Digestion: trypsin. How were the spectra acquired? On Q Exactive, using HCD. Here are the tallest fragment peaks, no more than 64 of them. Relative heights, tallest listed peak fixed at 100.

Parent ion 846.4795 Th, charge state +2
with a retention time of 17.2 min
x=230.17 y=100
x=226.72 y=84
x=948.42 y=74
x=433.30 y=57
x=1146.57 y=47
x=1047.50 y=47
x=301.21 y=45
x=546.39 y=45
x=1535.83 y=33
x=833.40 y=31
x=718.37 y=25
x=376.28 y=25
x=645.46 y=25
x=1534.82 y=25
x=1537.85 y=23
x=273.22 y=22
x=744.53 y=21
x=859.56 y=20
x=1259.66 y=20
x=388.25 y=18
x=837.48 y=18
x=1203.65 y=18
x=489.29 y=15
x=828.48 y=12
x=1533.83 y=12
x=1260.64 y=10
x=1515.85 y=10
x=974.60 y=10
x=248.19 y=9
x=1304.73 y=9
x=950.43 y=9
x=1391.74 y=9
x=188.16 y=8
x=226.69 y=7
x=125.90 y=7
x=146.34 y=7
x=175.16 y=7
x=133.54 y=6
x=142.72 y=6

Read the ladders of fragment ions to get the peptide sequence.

The precursor at m/z 846.4795, charge 2+, has a neutral mass of 1690.944 Da.

The y series is read from the C-terminus and starts from water plus a proton (19.018):
y1 376.28: +357.26 = K(+229.16)
y2 433.30: +57.02 = G
y3 546.39: +113.09 = L/I
y4 645.46: +99.07 = V
y5 744.53: +99.07 = V
y6 859.56: +115.03 = D
y7 974.60: +115.04 = D
y 1304.73: +330.13 = an open gap
Going from the last y ion to the whole peptide (MH+): 387.22 = a gap (could be A + S, or G + T, after taking off the terminal +229.16, in either order)

The b ions, taken from the N-terminus, build up from a proton (1.007):
b1 301.21: +300.20 = A with the terminal +229.16
b2 388.25: +87.04 = S
b3 489.29: +101.04 = T
b 718.37: +229.08 = a gap (could be D + N, in either order)
b 833.40: +115.03 = D
b 948.42: +115.02 = D
b 1047.50: +99.08 = V
b 1146.57: +99.07 = V
b 1259.66: +113.09 = L/I
Between the last b ion and the whole peptide (MH+ - H2O): 414.28 = a gap (could be G + K(+229.16), in either order)

Result: (tmt)-AST(229.08 Da)DDVVLGK(tmt), incomplete where a mass is shown. Each L may be isoleucine.

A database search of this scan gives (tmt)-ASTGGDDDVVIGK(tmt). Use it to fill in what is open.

GGD accounts for the 229.08 gap (calc. 229.070).
The peptide's calculated mass is 1690.914 Da.

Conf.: 99%
Marked peaks: 230.17 -> cleaved tag; 273.22 -> a1; 301.21 -> b1; 376.28 -> y1; 388.25 -> b2; 433.30 -> y2; 489.29 -> b3; 546.39 -> y3; 645.46 -> y4; 718.37 -> b6; 744.53 -> y5; 833.40 -> b7; 837.48 -> prec-H2O²⁺; 859.56 -> y6; 948.42 -> b8; 974.60 -> y7; 1047.50 -> b9; 1146.57 -> b10; 1203.65 -> y10; 1259.66 -> b11; 1260.64 -> b11 iso1; 1304.73 -> y11; 1391.74 -> y12